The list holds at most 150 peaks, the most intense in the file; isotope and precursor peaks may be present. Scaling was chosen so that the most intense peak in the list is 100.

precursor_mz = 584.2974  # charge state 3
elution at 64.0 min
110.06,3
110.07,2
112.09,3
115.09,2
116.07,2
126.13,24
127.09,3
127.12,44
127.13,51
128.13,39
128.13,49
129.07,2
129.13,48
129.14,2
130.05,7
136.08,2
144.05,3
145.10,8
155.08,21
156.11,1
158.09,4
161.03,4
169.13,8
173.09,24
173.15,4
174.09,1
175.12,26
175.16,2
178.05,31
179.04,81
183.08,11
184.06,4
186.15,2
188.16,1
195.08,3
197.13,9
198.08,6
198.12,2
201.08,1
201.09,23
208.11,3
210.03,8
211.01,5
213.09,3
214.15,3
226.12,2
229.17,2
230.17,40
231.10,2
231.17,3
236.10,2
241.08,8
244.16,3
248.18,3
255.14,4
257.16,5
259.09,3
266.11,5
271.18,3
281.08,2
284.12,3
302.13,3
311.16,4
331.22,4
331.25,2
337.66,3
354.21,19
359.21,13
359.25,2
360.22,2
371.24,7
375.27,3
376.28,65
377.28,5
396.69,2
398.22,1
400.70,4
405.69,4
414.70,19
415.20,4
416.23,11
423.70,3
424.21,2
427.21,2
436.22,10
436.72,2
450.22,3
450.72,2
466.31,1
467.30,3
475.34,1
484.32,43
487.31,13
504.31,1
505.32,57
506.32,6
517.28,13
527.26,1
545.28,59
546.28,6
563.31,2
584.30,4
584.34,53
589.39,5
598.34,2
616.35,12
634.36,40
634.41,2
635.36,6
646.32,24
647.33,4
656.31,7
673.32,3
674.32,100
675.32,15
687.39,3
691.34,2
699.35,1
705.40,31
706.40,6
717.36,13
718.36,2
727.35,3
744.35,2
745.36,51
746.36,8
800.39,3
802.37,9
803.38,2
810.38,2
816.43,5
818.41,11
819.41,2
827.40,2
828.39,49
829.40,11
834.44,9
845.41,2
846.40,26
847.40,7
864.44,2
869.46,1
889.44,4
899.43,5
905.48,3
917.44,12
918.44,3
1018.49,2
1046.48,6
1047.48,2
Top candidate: [TMT6plex]-EGEEATAEAEEK[TMT6plex] [near certain, 99%]
Chemical formula: C67[13C]8H121N15[15N]2O30 | Theoretical neutral mass: 1749.8674 Da | Share of listed intensity explained: 69% | Bond coverage: 11 of 11 | From protein: Protein flightless-1 homolog (FLII, Q13045) | Taxon: Homo sapiens | Measured neutral mass: 1749.870 Da
Matched peaks: 126.13 -> reporter ion | 127.12 -> reporter ion | 127.13 -> reporter ion | 128.13 -> reporter ion | 128.13 -> reporter ion | 129.13 -> reporter ion | 129.14 -> reporter ion | 145.10 -> int(AT-CO) | 155.08 -> int(AT-H2O) | 173.09 -> int(AT) | 174.09 -> int(AT) isotope | 183.08 -> int(EA-H2O) | 201.09 -> int(EA) | 230.17 -> tag ion | 231.10 -> int(EE-CO) | 231.17 -> tag ion isotope | 241.08 -> int(EE-H2O) | 244.16 -> y2-H2O++ | 259.09 -> int(EE) | 284.12 -> int(EAT-H2O) | 302.13 -> int(EAT) | 331.22 -> a1+ | 359.21 -> b1+ | 359.25 -> y1-NH3+ | 360.22 -> b1+ isotope | 376.28 -> y1+ | 377.28 -> y1+ isotope | 398.22 -> b2-H2O+ | 416.23 -> b2+ | 487.31 -> y2-H2O+ | 505.32 -> y2+ | 506.32 -> y2+ isotope | 517.28 -> a3+ | 527.26 -> b3-H2O+ | 545.28 -> b3+ | 546.28 -> b3+ isotope | 616.35 -> y3-H2O+ | 634.36 -> y3+ | 635.36 -> y3+ isotope | 646.32 -> a4+ | 647.33 -> a4+ isotope | 656.31 -> b4-H2O+ | 674.32 -> b4+ | 675.32 -> b4+ isotope | 687.39 -> y4-H2O+ | 705.40 -> y4+ | 706.40 -> y4+ isotope | 717.36 -> a5+ | 718.36 -> a5+ isotope | 727.35 -> b5-H2O+ | 745.36 -> b5+ | 746.36 -> b5+ isotope | 816.43 -> y5-H2O+ | 818.41 -> a6+ | 819.41 -> a6+ isotope | 828.39 -> b6-H2O+ | 829.40 -> b6-H2O+ isotope | 834.44 -> y5+ | 846.40 -> b6+ | 847.40 -> b6+ isotope | 889.44 -> a7+ | 899.43 -> b7-H2O+ | 905.48 -> y6+ | 917.44 -> b7+ | 918.44 -> b7+ isotope | 1018.49 -> a8+ | 1046.48 -> b8+ | 1047.48 -> b8+ isotope

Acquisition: Sample from Homo sapiens. The sample: strain: KKU-055; material: biliary tract cancer cells; extract: whole proteome. Proteins were proteolysed with trypsin. The spectra were recorded on Q Exactive.